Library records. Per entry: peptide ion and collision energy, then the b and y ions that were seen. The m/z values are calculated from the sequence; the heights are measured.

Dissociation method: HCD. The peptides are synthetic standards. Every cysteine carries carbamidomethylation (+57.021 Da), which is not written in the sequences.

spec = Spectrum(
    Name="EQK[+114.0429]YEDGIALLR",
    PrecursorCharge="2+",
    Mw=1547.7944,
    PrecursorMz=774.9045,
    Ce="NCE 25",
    MZ=[175.119,258.108,288.203,401.287,472.324,500.246,585.408,642.430,646.354,663.310,710.383,757.457,792.352,886.499,907.379,1049.563,1077.485,1148.522,1261.606,1291.700,1374.690],
    y=[16.0,11.0,16.0,18.0,33.0,27.0,5.0,32.0,60.0,3.0,7.0,32.0,3.0,57.0,3.0,100.0,4.0,3.0,3.0,21.0,3.0],
    assignment=["y(1)","b(2)","y(2)","y(3)","y(4)","b(3)","y(5)","y(6)","y(10)(2+)","b(4)","y(11)(2+)","y(7)","b(5)","y(8)","b(6)","y(9)","b(8)","b(9)","b(10)","y(10)","b(11)"]
)

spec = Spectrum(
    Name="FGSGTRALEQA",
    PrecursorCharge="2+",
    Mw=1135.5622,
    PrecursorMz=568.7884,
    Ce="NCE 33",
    MZ=[205.097,218.114,292.129,339.172,344.193,347.156,395.714,460.240,606.299,687.378,788.426,790.421,845.448,919.463,932.480,1047.522],
    y=[54.0,33.0,14.0,4.0,3.0,6.0,3.0,7.0,13.0,48.0,12.0,45.0,34.0,100.0,98.0,5.0],
    assignment=["b(2)","y(2)","b(3)","b(7)(2+)","y(6)(2+)","y(3)","b(8)(2+)","y(4)","b(6)","y(6)","y(7)","b(8)","y(8)","b(9)","y(9)","b(10)"]
)

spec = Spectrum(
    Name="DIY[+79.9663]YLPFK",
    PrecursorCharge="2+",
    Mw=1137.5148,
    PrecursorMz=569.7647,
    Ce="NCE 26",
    MZ=[147.113,229.118,294.181,391.234,472.148,504.318,512.251,635.211,667.381,748.295,910.411],
    y=[7.0,20.0,5.0,62.0,22.0,11.0,11.0,16.0,18.0,5.0,100.0],
    assignment=["y(1)","b(2)","y(2)","y(3)","b(3)","y(4)","y(7)(2+)","b(4)","y(5)","b(5)","y(6)"]
)

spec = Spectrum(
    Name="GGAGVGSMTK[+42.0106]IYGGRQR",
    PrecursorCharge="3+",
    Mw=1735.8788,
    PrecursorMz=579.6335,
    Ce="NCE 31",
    MZ=[175.119,186.087,243.109,342.177,560.815,626.335,669.851,698.362,747.896,776.407,811.925],
    y=[1.0,3.0,8.0,2.0,4.0,5.0,11.0,100.0,14.0,25.0,2.0],
    assignment=["y(1)","b(3)","b(4)","b(5)","y(9)(2+)","y(10)(2+)","y(11)(2+)","y(12)(2+)","y(13)(2+)","y(14)(2+)","y(15)(2+)"]
)